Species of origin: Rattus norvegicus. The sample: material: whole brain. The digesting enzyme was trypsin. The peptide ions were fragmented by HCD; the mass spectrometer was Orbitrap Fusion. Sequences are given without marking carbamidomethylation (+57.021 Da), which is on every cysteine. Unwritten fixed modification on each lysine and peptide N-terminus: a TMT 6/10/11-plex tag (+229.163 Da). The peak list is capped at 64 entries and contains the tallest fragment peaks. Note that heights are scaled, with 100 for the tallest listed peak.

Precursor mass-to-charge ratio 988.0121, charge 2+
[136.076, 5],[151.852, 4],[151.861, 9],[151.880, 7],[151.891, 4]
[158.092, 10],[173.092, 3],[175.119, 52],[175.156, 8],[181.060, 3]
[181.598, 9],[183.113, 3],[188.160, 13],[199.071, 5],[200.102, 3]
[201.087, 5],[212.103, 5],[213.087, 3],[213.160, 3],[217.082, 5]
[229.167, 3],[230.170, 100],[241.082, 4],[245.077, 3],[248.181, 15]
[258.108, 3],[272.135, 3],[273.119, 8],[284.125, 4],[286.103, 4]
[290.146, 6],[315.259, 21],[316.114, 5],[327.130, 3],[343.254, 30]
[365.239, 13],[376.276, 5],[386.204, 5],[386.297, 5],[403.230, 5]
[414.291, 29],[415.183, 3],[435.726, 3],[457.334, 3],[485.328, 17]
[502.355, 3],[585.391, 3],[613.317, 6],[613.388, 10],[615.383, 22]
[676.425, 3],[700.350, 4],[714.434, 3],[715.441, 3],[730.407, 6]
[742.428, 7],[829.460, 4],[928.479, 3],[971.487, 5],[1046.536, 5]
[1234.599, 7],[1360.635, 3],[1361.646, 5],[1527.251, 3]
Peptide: LAAQESSEAEDVIIDR (high)
Mods: only the fixed ones | Calculated mass: 1974.0109 Da | Error: -0.6 ppm | Bonds covered: 11 of 15 | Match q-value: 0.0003 | Neutral mass: 1974.010 Da
Peaks accounted for:
[136.076, 5] <?>,[151.852, 4] <?>,[151.861, 9] <?>,[151.880, 7] <?>,[151.891, 4] <?>
[158.092, 10] <y1-NH3>,[173.092, 3] <internal-EA-CO>,[175.119, 52] <y1>,[175.156, 8] <?>,[181.060, 3] <?>
[181.598, 9] <?>,[183.113, 3] <?>,[188.160, 13] <?>,[199.071, 5] <internal-ES-H2O>,[200.102, 3] <internal-AQ>
[201.087, 5] <internal-EA>,[212.103, 5] <?>,[213.087, 3] <?>,[213.160, 3] <internal-VI>,[217.082, 5] <internal-ES>
[229.167, 3] <?>,[230.170, 100] <tag ion>,[241.082, 4] <?>,[245.077, 3] <internal-ED>,[248.181, 15] <?>
[258.108, 3] <internal-QE>,[272.135, 3] <y2-H2O>,[273.119, 8] <y2-NH3>,[284.125, 4] <?>,[286.103, 4] <?>
[290.146, 6] <y2>,[315.259, 21] <a1>,[316.114, 5] <internal-AED>,[327.130, 3] <?>,[343.254, 30] <b1>
[365.239, 13] <?>,[376.276, 5] <?>,[386.204, 5] <y3-NH3>,[386.297, 5] <a2>,[403.230, 5] <y3>
[414.291, 29] <b2>,[415.183, 3] <internal-AEDV>,[435.726, 3] <?>,[457.334, 3] <a3>,[485.328, 17] <b3>
[502.355, 3] <?>,[585.391, 3] <a4>,[613.317, 6] <?>,[613.388, 10] <b4>,[615.383, 22] <y5>
[676.425, 3] <?>,[700.350, 4] <?>,[714.434, 3] <a5>,[715.441, 3] <?>,[730.407, 6] <y6>
[742.428, 7] <b5>,[829.460, 4] <b6>,[928.479, 3] <?>,[971.487, 5] <?>,[1046.536, 5] <?>
[1234.599, 7] <?>,[1360.635, 3] <b11>,[1361.646, 5] <?>,[1527.251, 3] <?>